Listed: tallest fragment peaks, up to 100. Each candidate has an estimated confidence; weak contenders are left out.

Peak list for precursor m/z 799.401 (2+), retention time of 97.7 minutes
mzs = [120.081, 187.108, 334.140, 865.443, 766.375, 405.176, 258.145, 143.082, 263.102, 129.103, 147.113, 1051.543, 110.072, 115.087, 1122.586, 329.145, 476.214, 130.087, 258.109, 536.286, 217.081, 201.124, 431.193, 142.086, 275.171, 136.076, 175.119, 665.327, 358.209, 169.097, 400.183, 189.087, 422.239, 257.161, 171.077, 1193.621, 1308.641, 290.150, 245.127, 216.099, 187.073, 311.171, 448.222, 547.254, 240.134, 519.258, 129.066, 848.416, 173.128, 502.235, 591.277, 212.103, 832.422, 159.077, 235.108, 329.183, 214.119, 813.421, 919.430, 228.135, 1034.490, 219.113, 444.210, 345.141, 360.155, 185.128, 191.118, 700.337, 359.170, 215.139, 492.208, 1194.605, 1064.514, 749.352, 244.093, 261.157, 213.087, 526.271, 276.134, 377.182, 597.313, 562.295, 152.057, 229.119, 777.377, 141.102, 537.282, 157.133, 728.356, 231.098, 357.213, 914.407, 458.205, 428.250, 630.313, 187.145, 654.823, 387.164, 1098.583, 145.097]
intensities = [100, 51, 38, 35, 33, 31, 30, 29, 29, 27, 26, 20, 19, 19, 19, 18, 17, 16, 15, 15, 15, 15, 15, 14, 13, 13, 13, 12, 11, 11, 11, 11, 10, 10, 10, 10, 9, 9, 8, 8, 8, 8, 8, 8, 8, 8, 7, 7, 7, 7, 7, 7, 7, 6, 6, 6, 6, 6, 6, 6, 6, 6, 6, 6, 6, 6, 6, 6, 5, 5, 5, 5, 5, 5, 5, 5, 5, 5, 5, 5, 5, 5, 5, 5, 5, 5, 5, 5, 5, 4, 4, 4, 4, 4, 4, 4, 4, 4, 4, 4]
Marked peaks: 115.087 (a2) | 120.081 (Imm-F) | 129.103 (y1-H2O) | 130.087 (y1-NH3) | 143.082 (b2) | 147.113 (y1) | 159.077 (int(DA-CO)) | 173.128 (int(VT-CO)) | 187.073 (int(DA)) | 191.118 (int(AF-CO)) | 201.124 (int(VT)) | 213.087 (int(TE-H2O)) | 216.099 (int(EN-CO)) | 219.113 (int(AF)) | 231.098 (int(TE)) | 235.108 (int(FD-CO)) | 244.093 (int(EN)) | 257.161 (y2-H2O) | 258.109 (int(DAA)) | 258.145 (y2-NH3) | 263.102 (int(FD)) | 275.171 (y2) | 276.134 (int(FQ)) | 290.150 (b3) | 329.183 (int(AAK[Carboxymethyl])) | 334.140 (int(AFD)) | 345.141 (int(TEN)) | 357.213 (int(AK[Carboxymethyl]V)) | 377.182 (a4) | 387.164 (b4-H2O) | 405.176 (b4) | 422.239 (y3) | 428.250 (int(AAK[Carboxymethyl]V)) | 444.210 (int(DAAK[Carboxymethyl])) | 448.222 (a5) | 458.205 (b5-H2O) | 476.214 (b5) | 492.208 (int(TENF)) | 519.258 (y4-NH3) | 526.271 (y8++) | 536.286 (y4) | 547.254 (b6) | 597.313 (y10++) | 654.823 (y11++) | 665.327 (y5) | 728.356 (y12++) | 749.352 (y6-NH3) | 766.375 (y6) | 832.422 (b8) | 848.416 (y7-NH3) | 865.443 (y7) | 1051.543 (y8) | 1122.586 (y9) | 1193.621 (y10) | 1308.641 (y11)
Ranking:
1) AAFDAAK[Carboxymethyl]VTENFQK (fair, 75%)
2) another sequence or form (speculative, 25%)
Measured neutral mass: 1596.787 Da

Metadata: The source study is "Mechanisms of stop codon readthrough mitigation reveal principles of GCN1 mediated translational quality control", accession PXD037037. Species listed for the study: Caenorhabditis elegans and Homo sapiens. The digestion used trypsin. Measured on Q Exactive HF (HCD).